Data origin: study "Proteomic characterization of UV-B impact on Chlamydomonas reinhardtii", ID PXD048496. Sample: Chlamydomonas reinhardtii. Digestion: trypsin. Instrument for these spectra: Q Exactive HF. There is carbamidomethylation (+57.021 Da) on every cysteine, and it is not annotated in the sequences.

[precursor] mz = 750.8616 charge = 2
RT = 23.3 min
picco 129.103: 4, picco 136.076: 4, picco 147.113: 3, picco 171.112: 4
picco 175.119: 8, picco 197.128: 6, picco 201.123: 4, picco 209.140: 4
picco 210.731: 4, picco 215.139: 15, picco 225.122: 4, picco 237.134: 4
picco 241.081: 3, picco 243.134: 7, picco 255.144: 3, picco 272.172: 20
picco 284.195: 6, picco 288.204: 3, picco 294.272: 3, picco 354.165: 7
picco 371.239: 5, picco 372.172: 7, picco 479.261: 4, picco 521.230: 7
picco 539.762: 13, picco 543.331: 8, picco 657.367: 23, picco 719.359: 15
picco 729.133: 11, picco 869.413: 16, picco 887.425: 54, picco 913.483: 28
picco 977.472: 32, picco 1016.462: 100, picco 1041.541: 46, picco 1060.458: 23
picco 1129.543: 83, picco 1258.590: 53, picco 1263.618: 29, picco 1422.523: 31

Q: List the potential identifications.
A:
1. EIELEDDNTAVPR, 0.99

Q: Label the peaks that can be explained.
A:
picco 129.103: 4 ?, picco 136.076: 4 ?, picco 147.113: 3 ?, picco 171.112: 4 AV internal
picco 175.119: 8 y1, picco 197.128: 6 VP internal, picco 201.123: 4 ?, picco 209.140: 4 ?
picco 210.731: 4 ?, picco 215.139: 15 a2, picco 225.122: 4 b2-H2O, picco 237.134: 4 ?
picco 241.081: 3 ?, picco 243.134: 7 b2, picco 255.144: 3 y2-NH3, picco 272.172: 20 y2
picco 284.195: 6 ?, picco 288.204: 3 ?, picco 294.272: 3 ?, picco 354.165: 7 b3-H2O
picco 371.239: 5 y3, picco 372.172: 7 b3, picco 479.261: 4 ?, picco 521.230: 7 ?
picco 539.762: 13 ?, picco 543.331: 8 ?, picco 657.367: 23 y6, picco 719.359: 15 ?
picco 729.133: 11 ?, picco 869.413: 16 y8-H2O, picco 887.425: 54 y8, picco 913.483: 28 ?
picco 977.472: 32 ?, picco 1016.462: 100 y9, picco 1041.541: 46 ?, picco 1060.458: 23 ?
picco 1129.543: 83 y10, picco 1258.590: 53 y11, picco 1263.618: 29 ?, picco 1422.523: 31 ?

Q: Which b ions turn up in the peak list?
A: b2 and b3.